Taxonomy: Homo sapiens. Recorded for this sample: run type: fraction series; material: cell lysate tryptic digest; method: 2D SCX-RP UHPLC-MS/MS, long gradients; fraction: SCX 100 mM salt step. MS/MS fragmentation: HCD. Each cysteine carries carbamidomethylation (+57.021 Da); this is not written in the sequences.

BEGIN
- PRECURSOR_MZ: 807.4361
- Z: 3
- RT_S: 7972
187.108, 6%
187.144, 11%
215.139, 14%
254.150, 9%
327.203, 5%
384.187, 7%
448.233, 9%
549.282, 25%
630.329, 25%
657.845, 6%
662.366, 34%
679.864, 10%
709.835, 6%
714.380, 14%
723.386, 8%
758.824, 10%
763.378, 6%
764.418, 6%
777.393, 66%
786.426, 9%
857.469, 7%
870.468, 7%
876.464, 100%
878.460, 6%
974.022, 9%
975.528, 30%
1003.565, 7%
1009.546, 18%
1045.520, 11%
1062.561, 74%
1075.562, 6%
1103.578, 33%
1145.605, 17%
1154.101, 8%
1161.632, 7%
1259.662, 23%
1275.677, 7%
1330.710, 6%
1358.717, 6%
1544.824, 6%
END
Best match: LTGMAFRVPTANVSVVDLTCRL
P(correct): 0.99
Other contenders: none
Modified residues: only the fixed ones | Monoisotopic mass: 2419.2716 Da | Error: +6.2 ppm | Source protein: Glyceraldehyde-3-phosphate dehydrogenase (GAPDH, P04406) | Neutral mass: 2419.286 Da
Explained peaks: 876.464 is b8 | 1062.561 is y9 | 662.366 is y5 | 1103.578 is y20^2 | 975.528 is y8 | 549.282 is y4 | 630.329 is b12^2 | 1259.662 is b12 | 1009.546 is y18^2 | 1145.605 is b11 | 714.380 is b14-H2O^2 | 215.139 is b2 | 187.144 is a2 | 1045.520 is y9-NH3 | 679.864 is b13^2 | 254.150 is b3-H2O | 974.022 is y17^2 | 448.233 is y3 | 1154.101 is y21^2 | 723.386 is b14^2 | 1161.632 is y10 | 384.187 is int(PTAN) | 1275.677 is y11 | 1544.824 is b15 | 1358.717 is b13 | 187.108 is int(VS)